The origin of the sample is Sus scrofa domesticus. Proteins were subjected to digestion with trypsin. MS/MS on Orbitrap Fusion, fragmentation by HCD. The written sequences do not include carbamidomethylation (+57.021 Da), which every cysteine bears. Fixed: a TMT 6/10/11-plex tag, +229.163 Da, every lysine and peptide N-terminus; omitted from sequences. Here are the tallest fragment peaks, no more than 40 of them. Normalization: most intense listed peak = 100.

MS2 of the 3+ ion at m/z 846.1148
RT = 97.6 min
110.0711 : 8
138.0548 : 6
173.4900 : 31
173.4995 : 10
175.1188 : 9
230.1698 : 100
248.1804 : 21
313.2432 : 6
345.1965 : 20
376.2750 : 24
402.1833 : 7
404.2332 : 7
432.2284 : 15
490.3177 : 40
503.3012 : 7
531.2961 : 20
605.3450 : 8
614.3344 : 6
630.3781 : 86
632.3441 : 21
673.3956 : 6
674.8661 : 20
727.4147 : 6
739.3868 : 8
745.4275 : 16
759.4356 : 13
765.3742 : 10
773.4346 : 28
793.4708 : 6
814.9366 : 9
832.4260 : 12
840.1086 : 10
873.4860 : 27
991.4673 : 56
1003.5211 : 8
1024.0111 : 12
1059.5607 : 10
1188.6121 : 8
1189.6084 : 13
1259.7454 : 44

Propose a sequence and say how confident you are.
DSVTLQWEKPECDGGK
Assignment confidence: 0.99

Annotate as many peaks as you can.
376.2750 -> y1; 490.3177 -> y3; 605.3450 -> y4; 765.3742 -> y5; 991.4673 -> y7; 674.8661 -> y8^2+; 739.3868 -> y9^2+; 832.4260 -> y10^2+; 1003.5211 -> y13^2+; 345.1965 -> b1; 432.2284 -> b2; 531.2961 -> b3; 632.3441 -> b4; 745.4275 -> b5; 873.4860 -> b6; 1059.5607 -> b7; 1188.6121 -> b8; 773.4346 -> b9^2+; 1024.0111 -> b13^2+; 614.3344 -> b4-H2O; 727.4147 -> b5-H2O; 404.2332 -> a2; 503.3012 -> a3; 840.1086 -> p-H2O^3+; 230.1698 -> tag ion

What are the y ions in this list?
y1, y3, y4, y5, y7, y8, y9, y10 and y13.

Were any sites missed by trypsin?
No.

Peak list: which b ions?
b1, b2, b3, b4, b5, b6, b7, b8, b9 and b13.

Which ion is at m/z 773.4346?
The annotation at m/z 773.4346 is b9^2+, which stands for the first 9 residues (DSVTLQWEK), charge 2+.